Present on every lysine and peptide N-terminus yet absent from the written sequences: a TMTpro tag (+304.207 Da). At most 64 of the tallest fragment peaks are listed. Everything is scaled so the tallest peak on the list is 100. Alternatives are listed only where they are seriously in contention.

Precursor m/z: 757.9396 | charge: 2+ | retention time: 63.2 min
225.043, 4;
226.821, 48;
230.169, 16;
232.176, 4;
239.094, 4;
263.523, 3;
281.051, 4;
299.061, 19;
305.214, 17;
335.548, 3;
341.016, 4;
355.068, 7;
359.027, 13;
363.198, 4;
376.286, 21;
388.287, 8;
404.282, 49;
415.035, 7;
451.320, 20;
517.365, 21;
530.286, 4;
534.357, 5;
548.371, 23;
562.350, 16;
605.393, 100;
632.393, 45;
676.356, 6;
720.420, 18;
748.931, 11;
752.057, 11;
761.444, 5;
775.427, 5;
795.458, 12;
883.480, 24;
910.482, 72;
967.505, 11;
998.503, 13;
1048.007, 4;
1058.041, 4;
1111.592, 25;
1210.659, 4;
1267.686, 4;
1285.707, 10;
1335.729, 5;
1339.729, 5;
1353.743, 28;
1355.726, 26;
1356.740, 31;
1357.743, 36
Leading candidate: VLDYDGPK (very strong)
Modifications: only the fixed ones | Molecular formula: C57[13C]14H113N11[15N]4O20 | Precursor error: +0.6 ppm | Matched intensity: 58% | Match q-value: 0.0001 | Protein match: Putative carboxypeptidase (ycjI, Q6MHN2) | Protein positions: 204-211 | Taxon: Bdellovibrio bacteriovorus
What each peak is: intact tag at 305.214, a1 at 376.286, b1 at 404.282, y1 at 451.320, b2 at 517.365, y2 at 548.371, y3 at 605.393, b3 at 632.393, y4 at 720.420, precursor-H2O(2+) at 748.931, b4 at 795.458, y5 at 883.480, b5 at 910.482, b6 at 967.505, y6 at 998.503, y7 at 1111.592

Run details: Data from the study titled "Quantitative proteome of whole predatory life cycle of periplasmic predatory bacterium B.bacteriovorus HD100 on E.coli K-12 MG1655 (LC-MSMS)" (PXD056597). The material is from Bdellovibrio bacteriovorus HD100. Proteins were cut into peptides with trypsin. Instrument used: Orbitrap Fusion Lumos.